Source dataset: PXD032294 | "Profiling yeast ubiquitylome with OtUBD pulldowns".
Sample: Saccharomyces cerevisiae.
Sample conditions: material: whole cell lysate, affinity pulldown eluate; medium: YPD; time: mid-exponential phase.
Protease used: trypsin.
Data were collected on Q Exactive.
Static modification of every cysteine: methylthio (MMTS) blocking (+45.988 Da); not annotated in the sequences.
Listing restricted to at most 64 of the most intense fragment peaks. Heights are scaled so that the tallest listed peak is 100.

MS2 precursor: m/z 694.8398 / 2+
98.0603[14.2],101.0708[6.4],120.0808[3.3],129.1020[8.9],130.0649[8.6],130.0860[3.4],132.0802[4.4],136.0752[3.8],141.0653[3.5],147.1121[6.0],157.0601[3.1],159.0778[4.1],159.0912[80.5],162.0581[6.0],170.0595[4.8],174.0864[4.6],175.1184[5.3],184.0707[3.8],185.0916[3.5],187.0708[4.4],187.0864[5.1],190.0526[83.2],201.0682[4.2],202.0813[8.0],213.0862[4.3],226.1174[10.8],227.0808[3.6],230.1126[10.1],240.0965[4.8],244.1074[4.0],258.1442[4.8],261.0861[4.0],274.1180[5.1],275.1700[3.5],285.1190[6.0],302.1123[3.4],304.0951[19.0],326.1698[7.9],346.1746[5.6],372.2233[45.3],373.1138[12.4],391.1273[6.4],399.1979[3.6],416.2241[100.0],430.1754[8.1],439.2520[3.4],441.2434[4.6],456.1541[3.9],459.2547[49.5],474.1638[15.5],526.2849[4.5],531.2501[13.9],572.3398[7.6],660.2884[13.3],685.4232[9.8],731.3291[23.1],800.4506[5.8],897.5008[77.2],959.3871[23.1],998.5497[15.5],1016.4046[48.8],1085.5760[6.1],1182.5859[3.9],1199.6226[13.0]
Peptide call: [Acetyl]-M[Oxidation]NSTPDLISPQK, 99%
Mods: acetylation on the N-terminus and oxidation on M1
Chemical formula: C58H97N15O22S
Calculated monoisotopic mass: 1387.6653 Da
Intensity explained: 52%
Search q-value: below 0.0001
Order taken from the database: none
Fragment matches: imm. Q = 101.0708, y1-H2O = 129.1020, y1-NH3 = 130.0860, y1 = 147.1121, a1 = 162.0581, int. NS-CO = 174.0864, int. NS-H2O = 184.0707, int. SP = 185.0916, b1 = 190.0526, int. NS = 202.0813, int. PD = 213.0862, int. PQ = 226.1174, b2-CH4SO = 240.0965, y2-NH3 = 258.1442, y2 = 275.1700, b2 = 304.0951, int. PDL = 326.1698, y3 = 372.2233, b3-H2O = 373.1138, b3 = 391.1273, int. PDLI = 439.2520, y4-H2O = 441.2434, y4 = 459.2547, b4-H2O = 474.1638, int. PDLIS = 526.2849, y5 = 572.3398, y6 = 685.4232, y7 = 800.4506, y8 = 897.5008, y9 = 998.5497, y10 = 1085.5760, y11-NH3 = 1182.5859, y11 = 1199.6226